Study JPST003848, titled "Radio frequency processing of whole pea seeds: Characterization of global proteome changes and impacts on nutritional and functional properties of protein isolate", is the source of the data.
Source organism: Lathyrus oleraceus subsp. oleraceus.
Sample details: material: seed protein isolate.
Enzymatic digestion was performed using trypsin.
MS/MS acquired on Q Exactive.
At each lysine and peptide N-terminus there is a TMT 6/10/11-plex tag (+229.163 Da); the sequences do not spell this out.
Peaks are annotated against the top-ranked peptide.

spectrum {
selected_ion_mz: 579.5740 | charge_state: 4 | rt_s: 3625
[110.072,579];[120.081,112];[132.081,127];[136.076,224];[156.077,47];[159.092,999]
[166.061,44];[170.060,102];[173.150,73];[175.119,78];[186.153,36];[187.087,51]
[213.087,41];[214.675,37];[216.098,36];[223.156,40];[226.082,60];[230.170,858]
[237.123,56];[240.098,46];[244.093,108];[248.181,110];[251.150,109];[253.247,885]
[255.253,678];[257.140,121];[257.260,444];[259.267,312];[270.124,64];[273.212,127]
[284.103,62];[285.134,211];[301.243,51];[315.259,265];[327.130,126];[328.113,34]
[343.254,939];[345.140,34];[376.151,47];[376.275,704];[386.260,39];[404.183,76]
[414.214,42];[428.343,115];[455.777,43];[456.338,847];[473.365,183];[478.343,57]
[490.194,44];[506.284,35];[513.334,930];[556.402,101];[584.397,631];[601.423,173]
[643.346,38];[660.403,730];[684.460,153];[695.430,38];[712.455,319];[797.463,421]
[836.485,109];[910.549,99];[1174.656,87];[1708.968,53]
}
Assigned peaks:
ion	m/z
y1 +K	376.275
y2 +H	513.334
y3 +F	660.403
y4 +H	797.463
y5 +L	910.549
y5^2	455.777
y7 +TY	1174.656
b1 +L	343.254
b2 +I	456.338
b3 +Q	584.397
b4 +Q	712.455
y8-H2O^2	643.346
b4-NH3	695.430
a1	315.259
a2	428.343
a3	556.402
a4	684.460
internal NE-CO	216.098
internal LH-CO	223.156
internal NE-H2O	226.082
internal NE	244.093
internal LH	251.150
internal HF-CO	257.140
internal HF	285.134
internal NET-H2O	327.130
internal NET	345.140
internal YLH	414.214
imm. H	110.072
imm. F	120.081
imm. Y	136.076
imm. W	159.092
tag ion	230.170
Proposed peptide: LIQQWNETYLHFHK, almost certain, 99%
PTMs: only the fixed ones
Chemical formula: C104[13C]8H165N25[15N]2O26
Matched intensity: 70%
Cleavages seen: 10 of 13
From protein: Alpha-1,4 glucan phosphorylase (KIW84_054599, A0A9D4WW19)
Position in protein: 69-82
Taxon: Pisum sativum
Neutral mass: 2314.267 Da
Residues the ladder does not order: W5-E7, T8-Y9